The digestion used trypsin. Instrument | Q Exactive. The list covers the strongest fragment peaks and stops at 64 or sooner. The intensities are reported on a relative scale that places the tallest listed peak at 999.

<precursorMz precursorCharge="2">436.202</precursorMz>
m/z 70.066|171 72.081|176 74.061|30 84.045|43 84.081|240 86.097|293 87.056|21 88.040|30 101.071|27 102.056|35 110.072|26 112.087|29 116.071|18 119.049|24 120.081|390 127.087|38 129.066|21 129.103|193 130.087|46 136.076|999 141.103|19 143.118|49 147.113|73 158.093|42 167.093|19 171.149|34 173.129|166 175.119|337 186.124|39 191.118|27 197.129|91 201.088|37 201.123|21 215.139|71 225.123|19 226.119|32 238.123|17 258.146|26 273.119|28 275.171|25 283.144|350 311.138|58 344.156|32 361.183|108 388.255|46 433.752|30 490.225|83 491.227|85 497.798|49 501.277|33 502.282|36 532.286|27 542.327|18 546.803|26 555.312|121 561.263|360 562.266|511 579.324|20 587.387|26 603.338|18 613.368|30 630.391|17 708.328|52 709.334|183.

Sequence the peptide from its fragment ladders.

Charge 2+ and m/z 436.202 put the neutral mass of the precursor at 870.389 Da.

y series, C-terminal residue first, counted from water plus a proton (19.018):
y1 175.119: +156.101 = R
y? 361.183: +186.064 = a gap that fits W, or A + D, or E + G (order open)
y? 490.225: +129.042 = E
y? 561.263: +71.038 = A
y? 708.328: +147.065 = F
MH+ minus the last y ion: 163.07 = Y

Sequence with mass gaps: YFAE[186.064]R.

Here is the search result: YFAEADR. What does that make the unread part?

- AD: calculated 186.064, observed 186.064
The peptide's calculated mass is 870.387 Da.

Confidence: confident
Explained peaks:
y(1)	175.119
y(3)	361.183
y(4)	490.225
y(5)	561.263
y(6)	708.328
b(2)	311.138
y(1)-NH3	158.093
y(2)-NH3	273.119
y(3)-NH3	344.156
a(2)	283.144
int AE	201.088
immonium E-H2O	84.045
immonium D	88.040
immonium E	102.056
immonium R-NH3	112.087
immonium F	120.081
immonium Y	136.076